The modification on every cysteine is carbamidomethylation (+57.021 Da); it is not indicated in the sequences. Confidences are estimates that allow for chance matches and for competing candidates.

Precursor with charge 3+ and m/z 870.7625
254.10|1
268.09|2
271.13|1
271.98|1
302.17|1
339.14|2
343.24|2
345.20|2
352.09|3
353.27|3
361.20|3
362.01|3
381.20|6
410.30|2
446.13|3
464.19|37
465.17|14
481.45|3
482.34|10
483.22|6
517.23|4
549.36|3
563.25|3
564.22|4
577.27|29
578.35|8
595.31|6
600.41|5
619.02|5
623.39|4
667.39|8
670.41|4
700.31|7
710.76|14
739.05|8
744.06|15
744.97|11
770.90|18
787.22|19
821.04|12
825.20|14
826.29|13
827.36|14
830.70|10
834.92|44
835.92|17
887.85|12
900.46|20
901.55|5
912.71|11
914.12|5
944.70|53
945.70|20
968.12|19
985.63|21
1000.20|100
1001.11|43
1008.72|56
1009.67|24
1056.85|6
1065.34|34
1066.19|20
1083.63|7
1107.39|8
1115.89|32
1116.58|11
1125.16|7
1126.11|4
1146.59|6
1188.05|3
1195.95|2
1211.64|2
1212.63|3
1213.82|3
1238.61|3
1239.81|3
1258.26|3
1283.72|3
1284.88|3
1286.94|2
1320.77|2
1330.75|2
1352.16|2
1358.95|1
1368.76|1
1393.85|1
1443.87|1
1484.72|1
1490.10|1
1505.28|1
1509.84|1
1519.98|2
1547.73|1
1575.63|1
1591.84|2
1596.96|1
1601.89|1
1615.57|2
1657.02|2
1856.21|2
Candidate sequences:
#1 IN[Ammonia-loss]GLTIQNSQQM[Oxidation]HFVISHSDSVR | 70%
Peak identities: 1008.72 is y17++, 944.70 is y16++, 834.92 is y14-H2O++, 464.19 is b5-H2O, 1065.34 is y18++, 1115.89 is y19++, 577.27 is b6-H2O, 900.46 is y8, 787.22 is y7, 770.90 is y13-H2O++, 744.06 is y19+++, 710.76 is y18+++, 465.17 is b5-H2O isotope, 887.85 is y15++, 1116.58 is b20-H2O++, 912.71 is b16++, 482.34 is b5, 700.31 is y6, 595.31 is b6, 381.20 is b4, 1146.59 is y10, 901.55 is y8 isotope, 1283.72 is y11, 563.25 is y5, 361.20 is y3, 1284.88 is y11 isotope

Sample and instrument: Species sampled: Populus tremula x Populus alba. Experimental condition: strain: INRA 717-1B4; material: leaf; extract: chitin bead affinity pull-down, SDS-PAGE gel slice in-gel tryptic digest. enzyme=trypsin. Instrument used: LTQ Orbitrap Velos. Fragment tolerance: 0.5 m/z.